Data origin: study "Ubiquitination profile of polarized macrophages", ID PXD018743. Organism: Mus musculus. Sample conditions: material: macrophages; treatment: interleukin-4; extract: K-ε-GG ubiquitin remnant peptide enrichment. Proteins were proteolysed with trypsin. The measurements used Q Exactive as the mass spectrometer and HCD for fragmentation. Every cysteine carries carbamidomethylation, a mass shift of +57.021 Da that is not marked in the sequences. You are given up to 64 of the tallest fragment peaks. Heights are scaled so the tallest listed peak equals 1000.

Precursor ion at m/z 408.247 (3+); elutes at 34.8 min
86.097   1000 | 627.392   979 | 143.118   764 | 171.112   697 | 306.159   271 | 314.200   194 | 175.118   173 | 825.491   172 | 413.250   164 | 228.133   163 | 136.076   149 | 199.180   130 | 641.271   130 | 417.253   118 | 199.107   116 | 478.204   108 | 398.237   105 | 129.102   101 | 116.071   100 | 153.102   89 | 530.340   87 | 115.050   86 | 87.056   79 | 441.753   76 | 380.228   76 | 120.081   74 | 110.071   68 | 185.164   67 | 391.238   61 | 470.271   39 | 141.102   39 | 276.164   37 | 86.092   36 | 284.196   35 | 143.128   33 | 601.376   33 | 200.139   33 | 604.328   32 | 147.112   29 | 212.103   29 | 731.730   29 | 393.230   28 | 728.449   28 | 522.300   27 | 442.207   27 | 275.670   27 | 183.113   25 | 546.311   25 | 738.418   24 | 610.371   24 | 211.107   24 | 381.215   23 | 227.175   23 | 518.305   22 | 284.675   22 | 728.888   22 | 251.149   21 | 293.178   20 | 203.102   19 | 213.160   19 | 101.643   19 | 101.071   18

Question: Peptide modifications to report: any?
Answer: Yes, the peptide has a diglycine remnant of ubiquitin on K9.

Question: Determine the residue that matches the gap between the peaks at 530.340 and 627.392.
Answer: The observed gap, 97.052, agrees with the residue mass of proline (P), 97.053.

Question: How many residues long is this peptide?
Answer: Length: 10 residues.

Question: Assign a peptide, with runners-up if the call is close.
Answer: AVLNPTPIK[GG]R - very high, 99%

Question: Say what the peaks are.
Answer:
- 86.097: immonium L/I
- 87.056: immonium N
- 143.118: a2+
- 153.102: b2-H2O+
- 171.112: b2+
- 175.118: y1+
- 185.164: int(VL-CO)
- 199.107: int(PT)
- 200.139: int(LN-CO)
- 212.103: int(NP)
- 213.160: int(VL)
- 228.133: int(LN)
- 284.196: b3+
- 314.200: y4++
- 380.228: b4-H2O+
- 381.215: b4-NH3+
- 398.237: b4+
- 413.250: y6++
- 417.253: y2+
- 470.271: y7++
- 518.305: y8-NH3++
- 530.340: y3+
- 610.371: y4-NH3+
- 627.392: y4+
- 825.491: y6+

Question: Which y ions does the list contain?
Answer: y1, y2, y3, y4, y6 and y7.

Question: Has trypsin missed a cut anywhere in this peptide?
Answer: No site was missed.